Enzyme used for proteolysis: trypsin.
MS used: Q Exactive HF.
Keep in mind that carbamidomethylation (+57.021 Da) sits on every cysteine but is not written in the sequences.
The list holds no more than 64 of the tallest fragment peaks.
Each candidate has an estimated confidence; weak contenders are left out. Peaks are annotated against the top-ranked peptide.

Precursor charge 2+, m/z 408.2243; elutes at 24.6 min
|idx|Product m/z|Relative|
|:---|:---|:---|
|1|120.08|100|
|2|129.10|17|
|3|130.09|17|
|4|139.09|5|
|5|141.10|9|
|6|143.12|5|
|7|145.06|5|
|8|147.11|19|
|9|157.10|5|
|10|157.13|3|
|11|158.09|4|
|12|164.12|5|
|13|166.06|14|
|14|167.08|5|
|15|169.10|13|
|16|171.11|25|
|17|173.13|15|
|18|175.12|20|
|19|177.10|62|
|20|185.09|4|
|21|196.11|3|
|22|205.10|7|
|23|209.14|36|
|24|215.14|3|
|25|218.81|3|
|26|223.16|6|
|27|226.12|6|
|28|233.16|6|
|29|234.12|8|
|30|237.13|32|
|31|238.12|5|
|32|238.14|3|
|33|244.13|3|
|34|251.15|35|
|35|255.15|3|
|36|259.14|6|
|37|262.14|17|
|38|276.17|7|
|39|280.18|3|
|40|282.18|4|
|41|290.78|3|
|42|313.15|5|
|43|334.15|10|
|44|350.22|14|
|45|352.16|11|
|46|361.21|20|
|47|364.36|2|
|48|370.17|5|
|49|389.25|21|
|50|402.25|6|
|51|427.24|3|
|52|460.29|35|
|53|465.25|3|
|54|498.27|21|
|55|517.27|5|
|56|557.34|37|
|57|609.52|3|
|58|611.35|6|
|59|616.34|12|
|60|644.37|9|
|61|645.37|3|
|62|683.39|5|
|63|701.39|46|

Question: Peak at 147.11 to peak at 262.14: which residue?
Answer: Measured gap 115.03 versus residue mass 115.03: a match to aspartate (D).

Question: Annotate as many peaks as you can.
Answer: 147.11 [y1], 262.14 [y2], 361.21 [y3], 498.27 [y4], 611.35 [y5], 205.10 [b2], 129.10 [y1-H2O], 130.09 [y1-NH3], 244.13 [y2-H2O], 177.10 [a2], 350.22 [IHV internal], 352.16 [HVD internal], 465.25 [IHVD internal], 120.08 [imm. F]

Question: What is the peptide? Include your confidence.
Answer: GFIHVDK (confidence 98%)
Probably mixed in: IGSPAITR/2 at m/z 407.74, with 171.11 [b2], 175.12 [y1], 276.17 [y2], 389.25 [y3], 460.29 [y4], 557.34 [y5], 644.37 [y6], 701.39 [y7]